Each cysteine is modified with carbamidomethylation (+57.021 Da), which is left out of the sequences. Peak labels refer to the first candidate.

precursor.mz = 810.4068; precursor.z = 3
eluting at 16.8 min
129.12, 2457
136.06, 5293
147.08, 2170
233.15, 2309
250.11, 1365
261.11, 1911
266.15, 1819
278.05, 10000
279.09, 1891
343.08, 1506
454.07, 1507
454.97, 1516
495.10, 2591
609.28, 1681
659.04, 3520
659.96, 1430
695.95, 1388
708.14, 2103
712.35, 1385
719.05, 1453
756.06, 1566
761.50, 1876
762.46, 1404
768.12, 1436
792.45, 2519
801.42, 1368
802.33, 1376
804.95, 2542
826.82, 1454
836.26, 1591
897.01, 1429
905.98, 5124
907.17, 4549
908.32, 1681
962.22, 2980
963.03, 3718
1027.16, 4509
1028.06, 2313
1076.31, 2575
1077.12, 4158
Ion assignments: 278.05: b2+, 136.06: immonium Y, 905.98: y17++, 1027.16: y19++, 659.04: y12++, 1076.31: y20++ or b20-H2O++, 129.12: y1-H2O+, 147.08: y1+, 261.11: b2-NH3+, 826.82: y15++, 897.01: y17-H2O++, 801.42: b15-H2O++, 250.11: a2+
ID: YNVELSAAHQPPSKPGYQDSLK 0.90
Formula: C108H165N29O35
Calculated mass: 2428.2023 Da
Precursor mass error: -1.5 ppm
Backbone bonds with an ion: 6 of 21
Stretches of unproven order: Y1-N2, E4-L5, S6-A7, A8-Q10, P11-L21

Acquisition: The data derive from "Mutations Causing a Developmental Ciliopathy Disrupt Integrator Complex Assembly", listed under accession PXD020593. Species in the dataset: Drosophila melanogaster and Homo sapiens. Proteolytic enzyme: trypsin. The data come from Orbitrap Fusion. The fragment scans are low resolution (about ±0.5 m/z).